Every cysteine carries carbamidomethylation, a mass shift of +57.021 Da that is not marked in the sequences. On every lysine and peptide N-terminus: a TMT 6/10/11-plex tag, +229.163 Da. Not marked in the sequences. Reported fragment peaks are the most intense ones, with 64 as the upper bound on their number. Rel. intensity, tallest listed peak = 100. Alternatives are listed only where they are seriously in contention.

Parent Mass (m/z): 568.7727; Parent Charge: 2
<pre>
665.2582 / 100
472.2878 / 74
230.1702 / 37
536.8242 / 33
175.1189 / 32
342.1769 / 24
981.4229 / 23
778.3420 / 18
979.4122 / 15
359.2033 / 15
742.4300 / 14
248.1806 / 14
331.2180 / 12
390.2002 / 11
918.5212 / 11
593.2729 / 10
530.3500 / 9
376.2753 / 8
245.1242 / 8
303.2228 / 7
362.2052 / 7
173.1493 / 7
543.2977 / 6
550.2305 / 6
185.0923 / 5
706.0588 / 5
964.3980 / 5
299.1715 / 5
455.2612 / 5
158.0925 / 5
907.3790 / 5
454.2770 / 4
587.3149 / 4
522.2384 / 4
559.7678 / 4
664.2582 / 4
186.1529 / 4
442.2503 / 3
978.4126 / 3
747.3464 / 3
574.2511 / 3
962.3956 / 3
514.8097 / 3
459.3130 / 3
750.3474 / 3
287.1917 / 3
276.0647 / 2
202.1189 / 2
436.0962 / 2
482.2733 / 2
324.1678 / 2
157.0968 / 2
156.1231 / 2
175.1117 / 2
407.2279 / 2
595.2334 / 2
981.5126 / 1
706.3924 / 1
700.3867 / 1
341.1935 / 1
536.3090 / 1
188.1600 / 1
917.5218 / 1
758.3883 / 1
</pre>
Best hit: CCDIPSR
Probability: 99%
Modified residues: only the fixed ones | Error: -0.8 ppm | Intensity explained: 61% | Bonds covered: 5 of 6 | Measured neutral mass: 1135.531 Da | Residues the ladder does not order: P5-S6
Identified fragments:
- 157.0968: int(PS-CO)
- 158.0925: y1-NH3
- 175.1189: y1
- 185.0923: int(PS)
- 230.1702: whole tag
- 245.1242: y2-NH3
- 276.0647: int(CD)
- 341.1935: y3-H2O
- 342.1769: y3-NH3
- 359.2033: y3
- 362.2052: a1
- 390.2002: b1
- 454.2770: y4-H2O
- 455.2612: y4-NH3
- 472.2878: y4
- 522.2384: a2
- 550.2305: b2
- 559.7678: precursor-H2O++
- 587.3149: y5
- 665.2582: b3
- 747.3464: y6
- 750.3474: a4
- 778.3420: b4

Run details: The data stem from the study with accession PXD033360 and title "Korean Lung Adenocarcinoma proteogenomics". In terms of species, the sample is from Homo sapiens. enzyme=trypsin. Fragment spectra were generated by HCD and measured on Q Exactive.